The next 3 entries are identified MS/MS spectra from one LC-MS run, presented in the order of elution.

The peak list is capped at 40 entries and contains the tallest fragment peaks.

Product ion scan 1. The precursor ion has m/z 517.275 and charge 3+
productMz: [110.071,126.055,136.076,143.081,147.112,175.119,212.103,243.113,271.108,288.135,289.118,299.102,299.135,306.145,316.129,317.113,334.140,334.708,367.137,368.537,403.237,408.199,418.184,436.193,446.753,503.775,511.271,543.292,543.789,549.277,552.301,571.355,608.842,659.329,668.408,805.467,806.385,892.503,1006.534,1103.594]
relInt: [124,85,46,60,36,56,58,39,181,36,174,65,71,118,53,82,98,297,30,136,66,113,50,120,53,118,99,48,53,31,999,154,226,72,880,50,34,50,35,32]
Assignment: (+42.01)-QYLPNSHPPTVVR
Probability correct: 99%
Protein's organism: Homo sapiens; Order not fixed by the main ion series: Q1-Y2, P9-V12
Labelled peaks:
175.119: y_1
571.355: y_5
668.408: y_6
334.708: y_6^2
805.467: y_7
403.237: y_7^2
892.503: y_8
446.753: y_8^2
1006.534: y_9
503.775: y_9^2
1103.594: y_10
552.301: y_10^2
368.537: y_10^3
608.842: y_11^2
334.140: b_2
543.292: y_10-H2O^2
543.789: y_10-NH3^2
316.129: b_2-H2O
317.113: b_2-NH3
143.081: a_1
306.145: a_2
511.271: precursor-H2O^3
212.103: int(PN)
299.135: int(PNS)
436.193: int(PNSH)
110.071: imm H
136.076: imm Y

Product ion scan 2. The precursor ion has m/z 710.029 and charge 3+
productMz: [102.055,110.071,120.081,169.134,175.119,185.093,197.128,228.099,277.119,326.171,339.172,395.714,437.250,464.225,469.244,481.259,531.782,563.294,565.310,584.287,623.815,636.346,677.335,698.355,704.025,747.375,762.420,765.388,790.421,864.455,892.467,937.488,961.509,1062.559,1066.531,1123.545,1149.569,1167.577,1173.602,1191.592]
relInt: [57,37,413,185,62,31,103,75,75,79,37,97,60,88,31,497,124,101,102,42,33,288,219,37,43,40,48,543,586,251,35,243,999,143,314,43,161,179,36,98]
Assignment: (+42.01)-NAVHVNLFETPVEAQYVR
Probability correct: 99%
Protein's organism: Homo sapiens; Order not fixed by the main ion series: N1-A2, V3-H4, Y16-V17
Labelled peaks:
175.119: y_1
437.250: y_3
565.310: y_4
636.346: y_5
765.388: y_6
864.455: y_7
961.509: y_8
481.259: y_8^2
1062.559: y_9
531.782: y_9^2
1191.592: y_10
228.099: b_2
464.225: b_4
563.294: b_5
677.335: b_6
339.172: b_6^2
790.421: b_7
395.714: b_7^2
937.488: b_8
469.244: b_8^2
1066.531: b_9
1167.577: b_10
584.287: b_10^2
747.375: y_6-H2O
892.467: y_15-H2O^2
1149.569: b_10-H2O
623.815: b_11-H2O^2
762.420: a_7
704.025: precursor-H2O^3
169.134: int(PV-CO)
197.128: int(PV)
277.119: int(FE)
326.171: int(PVE)
102.055: imm E
110.071: imm H
120.081: imm F

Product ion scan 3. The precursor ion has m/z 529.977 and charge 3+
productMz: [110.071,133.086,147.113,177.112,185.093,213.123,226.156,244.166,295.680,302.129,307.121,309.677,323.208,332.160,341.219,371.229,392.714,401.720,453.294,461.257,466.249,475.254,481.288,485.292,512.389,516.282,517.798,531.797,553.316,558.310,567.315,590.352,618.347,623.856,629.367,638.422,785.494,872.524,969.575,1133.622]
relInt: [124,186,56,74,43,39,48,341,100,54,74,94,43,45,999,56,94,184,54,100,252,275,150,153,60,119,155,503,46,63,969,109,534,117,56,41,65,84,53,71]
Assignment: RPNLHPSFIAIPPK picked at isotope +1
Probability correct: 90%
Protein's organism: Homo sapiens; Order not fixed by the main ion series: R1-L4
Labelled peaks:
147.113: y_1
244.166: y_2
341.219: y_3
638.422: y_6
785.494: y_7
872.524: y_8
969.575: y_9
485.292: y_9^2
481.288: b_4
618.347: b_5
309.677: b_5^2
401.720: b_7^2
475.254: b_8^2
531.797: b_9^2
1133.622: b_10
567.315: b_10^2
623.856: b_11^2
226.156: y_2-H2O
323.208: y_3-H2O
392.714: b_7-H2O^2
466.249: b_8-H2O^2
558.310: b_10-H2O^2
453.294: a_4
590.352: a_5
185.093: int(PS)
332.160: int(PSF)
516.282: int(PSFIA)
629.367: int(PSFIAI)
110.071: imm H

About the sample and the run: The sample is from Homo sapiens. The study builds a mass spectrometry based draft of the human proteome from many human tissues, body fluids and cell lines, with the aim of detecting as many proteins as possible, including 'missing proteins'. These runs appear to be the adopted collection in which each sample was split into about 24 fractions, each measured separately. Digested with trypsin. The experiment used HCD for fragmentation.